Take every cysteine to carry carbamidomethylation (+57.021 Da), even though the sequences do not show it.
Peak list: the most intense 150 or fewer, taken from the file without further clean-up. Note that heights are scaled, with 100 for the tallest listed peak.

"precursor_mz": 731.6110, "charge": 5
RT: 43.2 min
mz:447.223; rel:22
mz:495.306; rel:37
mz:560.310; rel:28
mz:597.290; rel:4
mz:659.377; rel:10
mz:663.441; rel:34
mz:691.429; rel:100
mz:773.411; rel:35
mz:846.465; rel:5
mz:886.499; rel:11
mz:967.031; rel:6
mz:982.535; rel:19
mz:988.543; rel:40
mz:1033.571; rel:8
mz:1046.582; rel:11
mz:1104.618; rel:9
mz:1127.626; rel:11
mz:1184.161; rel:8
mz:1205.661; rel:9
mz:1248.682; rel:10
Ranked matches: {"AGRPIPVPNSGIQISQLGHVKDLATAFLNVLGNEK": 0.90}
Elemental formula: C163H269N47O48
Precursor error: +3.6 ppm
Cleavages seen: 12 of 34
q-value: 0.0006
Measured neutral mass: 3653.019 Da
Interpreted peaks: 447.223: y(4) | 560.310: y(5) | 659.377: y(6) | 886.499: y(8) | 1033.571: y(9) | 1104.618: y(10) | 1205.661: y(11) | 1127.626: y(21) 2+ | 1184.161: y(22) 2+ | 988.543: y(28) 3+ | 495.306: b(5) | 691.429: b(7) | 1046.582: b(11)

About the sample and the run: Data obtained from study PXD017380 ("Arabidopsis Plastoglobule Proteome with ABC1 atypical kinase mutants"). organism=Arabidopsis thaliana. Conditions of this sample: strain: Col-0; time: 2.5 weeks growth; medium: soil, 16 hour photoperiod. The peptides result from digestion with trypsin. Note that the instrument was Q Exactive.